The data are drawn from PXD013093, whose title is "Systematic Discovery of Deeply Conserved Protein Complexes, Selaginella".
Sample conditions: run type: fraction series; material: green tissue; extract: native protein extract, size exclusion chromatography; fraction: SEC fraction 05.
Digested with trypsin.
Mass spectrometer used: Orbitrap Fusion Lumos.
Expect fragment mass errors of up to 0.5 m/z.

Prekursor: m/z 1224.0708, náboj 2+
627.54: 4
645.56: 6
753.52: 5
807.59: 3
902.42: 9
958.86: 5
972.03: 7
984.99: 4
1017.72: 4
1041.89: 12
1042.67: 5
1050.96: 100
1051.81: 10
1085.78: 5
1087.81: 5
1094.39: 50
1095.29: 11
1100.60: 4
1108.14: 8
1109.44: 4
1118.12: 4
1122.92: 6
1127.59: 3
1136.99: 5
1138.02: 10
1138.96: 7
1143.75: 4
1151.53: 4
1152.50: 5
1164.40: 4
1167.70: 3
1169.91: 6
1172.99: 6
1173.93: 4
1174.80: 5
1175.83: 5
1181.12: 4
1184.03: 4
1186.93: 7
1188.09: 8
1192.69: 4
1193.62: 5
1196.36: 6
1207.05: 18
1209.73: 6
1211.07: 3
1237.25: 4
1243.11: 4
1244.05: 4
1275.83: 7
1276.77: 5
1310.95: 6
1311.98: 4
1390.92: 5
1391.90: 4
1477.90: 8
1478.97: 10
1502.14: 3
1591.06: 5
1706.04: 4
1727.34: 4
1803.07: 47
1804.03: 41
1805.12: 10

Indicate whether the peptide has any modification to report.
No, nothing to report.

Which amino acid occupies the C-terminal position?
Arginine [R].

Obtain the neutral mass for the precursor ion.
2446.127 Da, found by subtracting 1.00728 from the m/z and multiplying the difference by 2.

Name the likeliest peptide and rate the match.
1. FISPSLPDLSDTSGNYSQEAYR - confident

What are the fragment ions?
* 1050.96 = y19 2+
* 1094.39 = y20 2+
* 1803.07 = y16
* 1804.03 = y16 isotope
* 1041.89 = y19-H2O 2+
* 1477.90 = y13
* 1275.83 = y11
* 645.56 = b6
* 1174.80 = y10
* 1087.81 = y9
* 753.52 = y6
* 1591.06 = y14
* 1175.83 = y10 isotope
* 1276.77 = y11 isotope
* 958.86 = y17 2+
* 1390.92 = y12
* 627.54 = b6-H2O
* 1391.90 = y12 isotope
* 1706.04 = y15